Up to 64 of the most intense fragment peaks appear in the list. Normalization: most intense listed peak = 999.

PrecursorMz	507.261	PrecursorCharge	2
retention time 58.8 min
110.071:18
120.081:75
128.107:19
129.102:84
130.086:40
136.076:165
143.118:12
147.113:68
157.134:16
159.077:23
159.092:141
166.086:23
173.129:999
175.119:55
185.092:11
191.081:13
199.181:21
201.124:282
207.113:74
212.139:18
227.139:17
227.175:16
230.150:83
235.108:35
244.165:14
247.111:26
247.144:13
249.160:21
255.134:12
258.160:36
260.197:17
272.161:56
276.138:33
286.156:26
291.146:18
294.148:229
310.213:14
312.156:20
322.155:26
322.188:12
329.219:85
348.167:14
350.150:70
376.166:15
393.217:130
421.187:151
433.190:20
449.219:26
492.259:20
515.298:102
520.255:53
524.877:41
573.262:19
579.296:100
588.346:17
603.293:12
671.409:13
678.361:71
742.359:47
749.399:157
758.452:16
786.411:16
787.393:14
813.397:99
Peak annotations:
mz,ion
147.11,y1 +K
294.15,y2 +M(ox)
393.22,y3 +V
579.30,y4 +W
742.36,y5 +Y
813.40,y6 +A
201.12,b2 +SL
272.16,b3 +A
129.10,y1-H2O
130.09,y1-NH3
230.15,y2-CH4SO
276.14,y2-H2O
329.22,y3-CH4SO
515.30,y4-CH4SO
678.36,y5-CH4SO
749.40,y6-CH4SO
603.29,b5-H2O
173.13,a2
244.17,a3
207.11,int AY-CO
235.11,int AY
247.11,int VM(ox)
258.16,int WV-CO
286.16,int WV
322.16,int YW-CO
350.15,int YW
421.19,int AYW
433.19,int WVM(ox)
449.22,int YWV
520.26,int AYWV
136.08,imm. Y
159.09,imm. W
Leading candidate: SLAYWVM(ox)K
Certainty: 0.99
Also possible: nothing close
Chemical formula: C48H72N10O12S
Monoisotopic mass: 1012.5052 Da
Intensity explained: 84%
Backbone bonds with an ion: 6 of 7
Protein match: DmX-like protein 2 (DMXL2, Q8TDJ6)
Location: 1799-1806
Neutral mass: 1012.507 Da
Residues the ladder does not order: S1-L2

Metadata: Sample species: Homo sapiens. Experimental condition: clinical group: histologically normal; time: adult; material: frontal cortex; extract: SDS-PAGE gel protein fractionation; method: gel fractionation, LTQ Orbitrap Elite; fraction: 02. Protein digestion was performed with trypsin. Fragmentation | HCD.